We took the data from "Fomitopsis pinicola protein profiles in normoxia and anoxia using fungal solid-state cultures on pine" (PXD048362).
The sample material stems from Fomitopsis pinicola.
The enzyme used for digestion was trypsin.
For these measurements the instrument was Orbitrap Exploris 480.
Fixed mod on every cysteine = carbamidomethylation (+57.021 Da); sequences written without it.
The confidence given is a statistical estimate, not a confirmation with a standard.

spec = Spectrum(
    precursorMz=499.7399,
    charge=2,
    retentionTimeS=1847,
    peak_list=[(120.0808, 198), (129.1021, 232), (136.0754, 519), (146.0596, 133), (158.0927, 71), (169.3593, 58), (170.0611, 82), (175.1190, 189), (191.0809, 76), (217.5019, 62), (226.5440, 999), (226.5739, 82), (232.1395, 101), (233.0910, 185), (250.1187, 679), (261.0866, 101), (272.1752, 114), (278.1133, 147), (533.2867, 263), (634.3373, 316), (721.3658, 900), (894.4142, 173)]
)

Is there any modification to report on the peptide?
No modification to report.

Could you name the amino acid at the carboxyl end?
The residue is arginine (R).

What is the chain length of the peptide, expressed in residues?
Length: 9 residues.

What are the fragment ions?
175.1190 -> y1 | 232.1395 -> y2 | 533.2867 -> y5 | 634.3373 -> y6 | 721.3658 -> y7 | 278.1133 -> b2 | 158.0927 -> y1-NH3 | 261.0866 -> b2-NH3 | 250.1187 -> a2 | 136.0754 -> imm Y

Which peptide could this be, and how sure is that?
NYSTGMLGR 99%

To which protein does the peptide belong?
Acetyl-CoA synthetase-like protein (DAEQUDRAFT_807867, A0A165TZZ3, Daedalea quercina), residues 61 to 69 (not unique: other genes encoding it, 1).

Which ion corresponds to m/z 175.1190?
Peak at m/z 175.1190, assigned y1: the last residue (R), charge 1+.

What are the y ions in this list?
y1, y2, y5, y6 and y7.

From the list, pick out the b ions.
b2.